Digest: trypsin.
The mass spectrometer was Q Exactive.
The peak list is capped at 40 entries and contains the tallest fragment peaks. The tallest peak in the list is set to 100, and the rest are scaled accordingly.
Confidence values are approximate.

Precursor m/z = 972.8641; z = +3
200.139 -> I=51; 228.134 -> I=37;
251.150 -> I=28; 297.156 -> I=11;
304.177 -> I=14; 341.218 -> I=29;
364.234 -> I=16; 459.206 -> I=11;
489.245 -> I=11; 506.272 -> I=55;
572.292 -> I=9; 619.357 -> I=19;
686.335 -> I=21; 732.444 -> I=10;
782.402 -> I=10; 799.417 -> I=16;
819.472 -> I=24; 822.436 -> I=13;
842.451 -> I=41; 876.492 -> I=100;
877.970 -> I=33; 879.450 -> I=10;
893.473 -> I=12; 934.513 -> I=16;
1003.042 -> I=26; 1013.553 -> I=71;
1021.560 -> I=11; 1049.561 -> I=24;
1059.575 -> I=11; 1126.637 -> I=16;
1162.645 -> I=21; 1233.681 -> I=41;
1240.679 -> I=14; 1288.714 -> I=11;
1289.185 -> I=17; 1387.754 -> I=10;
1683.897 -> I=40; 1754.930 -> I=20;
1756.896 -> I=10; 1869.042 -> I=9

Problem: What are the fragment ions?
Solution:
y4 506.272
y5 +L 619.357
y6 +L 732.444
y7 +S 819.472
y8 +G 876.492
y9 +H 1013.553
y10 +L 1126.637
y11 +N 1240.679
y12 +F 1387.754
y16 1683.897
y16++ 842.451
y17 +A 1754.930
y17++ 877.970
y18++ +L 934.513
y19++ +H 1003.042
y20++ +L 1059.575
b2 +NL 228.134
b3 +L 341.218
b6 +SEE 686.335
b7 +I 799.417
b9 +LH 1049.561
b10 +L 1162.645
b11 +A 1233.681
y4-NH3 489.245
a2 200.139
int(LH) 251.150
int(APAG) 297.156
int(ILH) 364.234
int(LSEE) 459.206

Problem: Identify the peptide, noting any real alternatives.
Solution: NLLSEEILHLAPAGAFNLHGSLLPAYR (0.99)

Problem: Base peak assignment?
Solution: It is y8 at m/z 876.492: the last 8 residues (GSLLPAYR), charge 1+.

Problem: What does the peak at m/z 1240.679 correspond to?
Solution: The peak at m/z 1240.679 is the ion y11, which here means the last 11 residues (NLHGSLLPAYR), charge 1+.